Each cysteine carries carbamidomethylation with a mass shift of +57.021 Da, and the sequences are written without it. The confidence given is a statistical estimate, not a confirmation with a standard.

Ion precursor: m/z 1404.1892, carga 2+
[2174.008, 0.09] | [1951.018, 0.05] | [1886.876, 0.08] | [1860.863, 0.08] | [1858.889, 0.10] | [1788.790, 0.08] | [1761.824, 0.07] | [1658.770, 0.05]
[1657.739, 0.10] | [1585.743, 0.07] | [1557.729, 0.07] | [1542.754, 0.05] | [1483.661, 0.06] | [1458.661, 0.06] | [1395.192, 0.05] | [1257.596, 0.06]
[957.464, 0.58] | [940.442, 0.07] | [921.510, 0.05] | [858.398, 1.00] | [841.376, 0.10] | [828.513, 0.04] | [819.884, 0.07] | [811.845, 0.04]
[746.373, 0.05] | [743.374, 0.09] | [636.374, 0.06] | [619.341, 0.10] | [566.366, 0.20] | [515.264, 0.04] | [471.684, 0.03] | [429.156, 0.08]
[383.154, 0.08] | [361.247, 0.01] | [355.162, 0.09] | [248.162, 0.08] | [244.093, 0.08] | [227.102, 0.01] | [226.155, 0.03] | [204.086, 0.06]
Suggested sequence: RQETVEDVPCGNTVAMVGLDQFITK, probability 90%
Mods: only the fixed ones
Molecular formula: C119H195N33O41S2
Monoisotopic mass: 2806.3630 Da
Intensity explained: 65%
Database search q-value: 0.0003
Taxon: Arabidopsis thaliana
Fragment matches:
ion	m/z
y2	248.162
y3	361.247
y5	636.374
y8	921.510
b4	515.264
b6	743.374
b7	858.398
b8	957.464
b14	1585.743
b17	1886.876
y5-NH3	619.341
b7-NH3	841.376
b8-NH3	940.442
b15-H2O++	819.884
a17	1858.889
precursor-H2O++	1395.192
DQ internal	244.093
PCGN internal	429.156

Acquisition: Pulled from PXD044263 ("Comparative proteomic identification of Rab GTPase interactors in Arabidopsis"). Species: Arabidopsis thaliana. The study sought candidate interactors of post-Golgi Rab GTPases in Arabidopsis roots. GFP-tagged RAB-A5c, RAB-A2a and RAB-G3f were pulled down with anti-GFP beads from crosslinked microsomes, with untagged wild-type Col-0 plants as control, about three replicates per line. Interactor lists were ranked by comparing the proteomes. Conditions of this sample: strain: Col-0; material: roots; treatment: naphthyl acetic acid; dose: 5 µM; time: 3 days after treatment (17 days growth); medium: 0.3x Murashige and Skoog, 1% sucrose, liquid; extract: anti-GFP co-immunoprecipitation of crosslinked microsomes. Proteolytic enzyme: trypsin. The mass spectrometer was Q Exactive.